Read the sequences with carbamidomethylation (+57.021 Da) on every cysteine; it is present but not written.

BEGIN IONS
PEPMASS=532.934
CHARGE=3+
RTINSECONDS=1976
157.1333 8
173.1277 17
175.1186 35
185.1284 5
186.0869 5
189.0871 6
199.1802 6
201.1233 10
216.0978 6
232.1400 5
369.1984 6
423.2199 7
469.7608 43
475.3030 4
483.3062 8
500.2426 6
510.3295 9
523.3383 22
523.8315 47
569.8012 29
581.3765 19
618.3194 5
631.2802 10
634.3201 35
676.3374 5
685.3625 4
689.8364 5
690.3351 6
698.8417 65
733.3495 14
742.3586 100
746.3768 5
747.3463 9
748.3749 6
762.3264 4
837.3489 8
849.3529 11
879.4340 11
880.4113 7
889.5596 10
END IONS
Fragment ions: 175.12 is y1 +R, 685.36 is y6, 469.76 is y8 2+ +PR, 569.80 is y10 2+ +AE, 634.32 is y11 2+ +E, 423.22 is y11 3+, 698.84 is y12 2+ +E, 742.36 is y13 2+ +S, 201.12 is b2 +LS, 689.84 is y12-H2O 2+, 690.34 is y12-NH3 2+, 733.35 is y13-H2O 2+, 173.13 is a2
Call: LSEEAEPRPTTPNR (confidence 0.99)
Molecular formula: C66H109N21O25 | Monoisotopic mass: 1595.7903 Da | Residues the ladder does not order: A5-E6, P7-R8, P9-N13

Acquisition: This sample is of Cricetulus griseus origin. Protein cleavage by trypsin. Instrument: Orbitrap Eclipse; fragmentation: HCD.